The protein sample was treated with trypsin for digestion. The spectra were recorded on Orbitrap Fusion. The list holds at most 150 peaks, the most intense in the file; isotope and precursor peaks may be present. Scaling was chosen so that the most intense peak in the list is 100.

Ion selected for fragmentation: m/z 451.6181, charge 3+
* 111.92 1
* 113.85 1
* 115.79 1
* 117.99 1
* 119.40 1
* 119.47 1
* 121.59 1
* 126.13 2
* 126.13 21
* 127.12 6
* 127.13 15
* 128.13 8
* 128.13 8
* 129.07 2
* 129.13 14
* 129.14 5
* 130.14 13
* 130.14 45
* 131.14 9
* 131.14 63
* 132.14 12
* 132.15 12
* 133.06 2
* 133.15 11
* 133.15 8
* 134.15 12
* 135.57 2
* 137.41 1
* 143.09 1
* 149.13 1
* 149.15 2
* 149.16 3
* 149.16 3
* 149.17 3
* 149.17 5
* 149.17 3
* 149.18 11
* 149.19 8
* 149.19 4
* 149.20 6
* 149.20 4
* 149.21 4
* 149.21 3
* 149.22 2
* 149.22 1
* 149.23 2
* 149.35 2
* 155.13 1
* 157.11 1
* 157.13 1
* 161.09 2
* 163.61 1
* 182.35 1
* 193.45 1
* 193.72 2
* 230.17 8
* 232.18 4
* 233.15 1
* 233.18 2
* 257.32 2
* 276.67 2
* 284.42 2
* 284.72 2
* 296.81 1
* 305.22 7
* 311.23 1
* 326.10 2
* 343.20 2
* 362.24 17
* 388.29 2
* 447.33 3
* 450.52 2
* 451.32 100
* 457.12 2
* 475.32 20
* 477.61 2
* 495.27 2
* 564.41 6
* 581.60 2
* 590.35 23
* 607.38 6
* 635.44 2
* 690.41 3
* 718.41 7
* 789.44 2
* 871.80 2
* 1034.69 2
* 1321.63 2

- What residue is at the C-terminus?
  The residue is lysine (K).

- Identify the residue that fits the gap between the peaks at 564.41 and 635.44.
  With a residue mass of 71.04, alanine (A) matches the gap of 71.03.

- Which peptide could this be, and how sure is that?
  [TMTpro]-GLDQALK[TMTpro]
ID confidence: 90%

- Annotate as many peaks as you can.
  564.41: y2 +LK[TMTpro] | 635.44: y3 +A | 362.24: b1 +[TMTpro]-G | 475.32: b2 +L | 590.35: b3 +D | 718.41: b4 +Q | 789.44: b5 +A | 447.33: a2 | 690.41: a4 | 305.22: whole tag | 126.13: reporter | 126.13: reporter | 127.12: reporter | 127.13: reporter | 128.13: reporter | 128.13: reporter | 129.13: reporter | 129.14: reporter | 130.14: reporter | 130.14: reporter | 131.14: reporter | 131.14: reporter | 132.14: reporter | 132.15: reporter | 133.15: reporter | 133.15: reporter | 134.15: reporter

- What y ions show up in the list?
  y2 and y3.